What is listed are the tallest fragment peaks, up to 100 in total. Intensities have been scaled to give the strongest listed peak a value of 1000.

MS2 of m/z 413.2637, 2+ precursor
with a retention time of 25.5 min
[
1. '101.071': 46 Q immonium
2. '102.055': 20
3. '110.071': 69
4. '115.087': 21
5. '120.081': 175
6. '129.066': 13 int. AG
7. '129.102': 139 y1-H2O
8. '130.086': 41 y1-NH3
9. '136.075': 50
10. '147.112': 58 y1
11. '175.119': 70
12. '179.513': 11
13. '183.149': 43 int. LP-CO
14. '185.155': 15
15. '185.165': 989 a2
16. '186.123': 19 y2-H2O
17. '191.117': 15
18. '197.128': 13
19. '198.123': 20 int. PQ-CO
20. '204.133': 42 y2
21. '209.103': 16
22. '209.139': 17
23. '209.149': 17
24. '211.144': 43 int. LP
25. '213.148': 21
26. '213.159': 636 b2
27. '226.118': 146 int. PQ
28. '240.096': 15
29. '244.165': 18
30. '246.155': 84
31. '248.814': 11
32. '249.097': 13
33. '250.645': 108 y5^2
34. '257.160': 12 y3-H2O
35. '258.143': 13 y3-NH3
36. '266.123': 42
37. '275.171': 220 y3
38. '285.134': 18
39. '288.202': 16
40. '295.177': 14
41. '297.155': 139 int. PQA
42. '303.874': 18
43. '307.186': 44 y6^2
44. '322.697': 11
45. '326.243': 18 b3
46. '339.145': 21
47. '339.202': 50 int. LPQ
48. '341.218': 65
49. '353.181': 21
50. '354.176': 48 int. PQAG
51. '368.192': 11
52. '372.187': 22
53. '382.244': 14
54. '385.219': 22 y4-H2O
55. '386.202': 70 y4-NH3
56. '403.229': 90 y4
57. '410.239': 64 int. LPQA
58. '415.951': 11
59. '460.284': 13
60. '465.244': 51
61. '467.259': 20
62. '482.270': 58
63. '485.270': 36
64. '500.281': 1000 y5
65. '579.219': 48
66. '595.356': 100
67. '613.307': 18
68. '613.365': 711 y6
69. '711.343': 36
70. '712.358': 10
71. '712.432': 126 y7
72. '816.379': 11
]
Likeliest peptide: LVLPQAGK, 0.99
Modifications: none | Formula: C38H68N10O10 | Precursor mass error: +1.0 ppm | Intensity explained: 79% | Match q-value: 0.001 | Order not shown by the fragments: none

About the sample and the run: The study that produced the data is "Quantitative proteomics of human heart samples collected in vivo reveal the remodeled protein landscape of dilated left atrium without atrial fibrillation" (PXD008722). Sampled organism(s): Homo sapiens. The sample: material: right atrium biopsy; clinical group: mitral valve regurgitation; fraction: 9. Digestion enzyme: trypsin. Acquired on Q Exactive with HCD.